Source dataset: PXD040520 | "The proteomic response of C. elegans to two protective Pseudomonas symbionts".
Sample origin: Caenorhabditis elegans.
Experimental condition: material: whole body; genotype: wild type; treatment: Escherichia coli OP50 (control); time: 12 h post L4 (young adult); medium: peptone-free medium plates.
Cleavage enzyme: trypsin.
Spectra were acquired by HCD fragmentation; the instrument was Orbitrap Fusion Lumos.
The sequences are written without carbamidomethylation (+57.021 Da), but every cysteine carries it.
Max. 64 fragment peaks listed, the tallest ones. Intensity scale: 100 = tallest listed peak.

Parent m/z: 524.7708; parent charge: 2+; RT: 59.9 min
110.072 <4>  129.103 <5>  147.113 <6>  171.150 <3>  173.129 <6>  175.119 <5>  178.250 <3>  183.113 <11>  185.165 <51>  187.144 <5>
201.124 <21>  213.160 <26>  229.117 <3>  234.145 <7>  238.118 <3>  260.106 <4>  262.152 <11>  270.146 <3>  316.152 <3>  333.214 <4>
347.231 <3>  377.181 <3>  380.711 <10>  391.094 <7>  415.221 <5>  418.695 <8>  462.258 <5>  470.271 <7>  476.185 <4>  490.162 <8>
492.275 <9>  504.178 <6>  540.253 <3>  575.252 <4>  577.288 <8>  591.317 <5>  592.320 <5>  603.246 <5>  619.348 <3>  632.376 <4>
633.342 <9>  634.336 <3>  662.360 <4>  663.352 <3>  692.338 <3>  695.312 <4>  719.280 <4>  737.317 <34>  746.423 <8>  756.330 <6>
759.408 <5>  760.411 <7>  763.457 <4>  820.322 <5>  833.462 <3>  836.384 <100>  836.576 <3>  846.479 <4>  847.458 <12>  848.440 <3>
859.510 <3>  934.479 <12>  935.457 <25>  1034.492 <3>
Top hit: IVVCDDISK
Match probability: 0.99
Modifications: only the fixed ones | Molecular formula: C44H77N11O16S | Monoisotopic mass: 1047.5270 Da | Precursor mass error: +0.0 ppm | Share of listed intensity explained: 62% | Backbone bonds with an ion: 8 of 8 | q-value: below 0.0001 | From protein: Long-chain-fatty-acid--CoA ligase (acs-13, V6CLI5) | Residues: 227-235 | Species: Caenorhabditis elegans
Fragment ions:
110.072 <4> [unassigned]  129.103 <5> [y1-H2O]  147.113 <6> [y1]  171.150 <3> [unassigned]  173.129 <6> [int IS-CO]  175.119 <5> [unassigned]  178.250 <3> [unassigned]  183.113 <11> [int IS-H2O]  185.165 <51> [a2]  187.144 <5> [unassigned]
201.124 <21> [int IS]  213.160 <26> [b2]  229.117 <3> [int DI]  234.145 <7> [y2]  238.118 <3> [unassigned]  260.106 <4> [int VC]  262.152 <11> [unassigned]  270.146 <3> [unassigned]  316.152 <3> [int DIS]  333.214 <4> [unassigned]
347.231 <3> [y3]  377.181 <3> [unassigned]  380.711 <10> [unassigned]  391.094 <7> [int CDD]  415.221 <5> [unassigned]  418.695 <8> [y7(2+)]  462.258 <5> [y4]  470.271 <7> [unassigned]  476.185 <4> [unassigned]  490.162 <8> [int VCDD]
492.275 <9> [unassigned]  504.178 <6> [int CDDI]  540.253 <3> [unassigned]  575.252 <4> [unassigned]  577.288 <8> [y5]  591.317 <5> [unassigned]  592.320 <5> [unassigned]  603.246 <5> [unassigned]  619.348 <3> [unassigned]  632.376 <4> [unassigned]
633.342 <9> [unassigned]  634.336 <3> [unassigned]  662.360 <4> [unassigned]  663.352 <3> [unassigned]  692.338 <3> [unassigned]  695.312 <4> [unassigned]  719.280 <4> [unassigned]  737.317 <34> [y6]  746.423 <8> [unassigned]  756.330 <6> [unassigned]
759.408 <5> [unassigned]  760.411 <7> [unassigned]  763.457 <4> [unassigned]  820.322 <5> [unassigned]  833.462 <3> [unassigned]  836.384 <100> [y7]  836.576 <3> [unassigned]  846.479 <4> [unassigned]  847.458 <12> [unassigned]  848.440 <3> [unassigned]
859.510 <3> [unassigned]  934.479 <12> [unassigned]  935.457 <25> [y8]  1034.492 <3> [unassigned]